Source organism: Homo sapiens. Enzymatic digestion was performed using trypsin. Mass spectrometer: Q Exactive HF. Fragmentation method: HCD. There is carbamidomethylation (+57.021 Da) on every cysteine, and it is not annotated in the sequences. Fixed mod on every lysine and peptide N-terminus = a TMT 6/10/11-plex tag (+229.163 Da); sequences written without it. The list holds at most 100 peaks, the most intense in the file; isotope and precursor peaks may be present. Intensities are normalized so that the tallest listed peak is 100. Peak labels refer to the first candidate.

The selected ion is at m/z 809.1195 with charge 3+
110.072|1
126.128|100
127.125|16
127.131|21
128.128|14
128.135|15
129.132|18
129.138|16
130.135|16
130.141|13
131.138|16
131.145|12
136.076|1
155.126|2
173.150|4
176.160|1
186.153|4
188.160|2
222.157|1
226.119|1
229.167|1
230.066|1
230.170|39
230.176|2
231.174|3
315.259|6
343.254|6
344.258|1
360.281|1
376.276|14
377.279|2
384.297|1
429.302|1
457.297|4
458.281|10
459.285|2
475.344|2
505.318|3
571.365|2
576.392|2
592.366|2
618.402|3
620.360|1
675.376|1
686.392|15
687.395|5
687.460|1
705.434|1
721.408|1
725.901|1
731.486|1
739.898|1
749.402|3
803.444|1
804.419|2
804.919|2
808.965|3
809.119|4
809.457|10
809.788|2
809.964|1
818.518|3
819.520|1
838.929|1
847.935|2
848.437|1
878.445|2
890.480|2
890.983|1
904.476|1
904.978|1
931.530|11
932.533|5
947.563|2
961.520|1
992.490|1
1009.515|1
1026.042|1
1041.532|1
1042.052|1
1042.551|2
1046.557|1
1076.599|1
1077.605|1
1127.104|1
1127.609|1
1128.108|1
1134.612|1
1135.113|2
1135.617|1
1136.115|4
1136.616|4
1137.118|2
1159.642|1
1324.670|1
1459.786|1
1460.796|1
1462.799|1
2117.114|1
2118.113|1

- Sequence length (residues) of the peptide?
  The peptide has 14 residues.

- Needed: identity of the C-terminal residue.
  K, that is, lysine.

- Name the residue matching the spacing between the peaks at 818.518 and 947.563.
  It works out to 129.045, which fits glutamate (E) (residue mass 129.043).

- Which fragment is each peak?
  376.276 y1+ +K, 505.318 y2+ +E, 618.402 y3+ +L, 731.486 y4+ +L, 818.518 y5+ +S, 947.563 y6+ +E, 1076.599 y7+ +E, 1042.052 y13++, 343.254 b1+ +L, 457.297 b2+ +N, 620.360 b3+ +Y, 749.402 b4+ +E, 878.445 b5+ +E, 992.490 b6+ +N, 675.376 b7++ +K, 739.898 b8++ +E, 804.419 b9++ +E, 847.935 b10++ +S, 904.476 b11++ +L, 838.929 b10-H2O++, 315.259 a1+, 429.302 a2+, 592.366 a3+, 721.408 a4+, 803.444 precursor-NH3+++, 809.119 precursor+++, 136.076 immonium Y, 230.170 intact tag, 126.128 reporter ion, 127.125 reporter ion, 127.131 reporter ion, 128.128 reporter ion, 128.135 reporter ion, 129.132 reporter ion, 129.138 reporter ion, 130.135 reporter ion, 130.141 reporter ion, 131.138 reporter ion, 131.145 reporter ion, 231.174 intact tag 13C, 344.258 b1+ 13C, 377.279 y1+ 13C, 804.919 b9++ 13C, 809.457 precursor+++ 13C, 809.788 precursor+++ 13C2, 819.520 y5+ 13C, 848.437 b10++ 13C, 904.978 b11++ 13C, 1042.551 y13++ 13C, 1077.605 y7+ 13C

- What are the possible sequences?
  LNYEENKEESLLEK
Conf.: high, 99%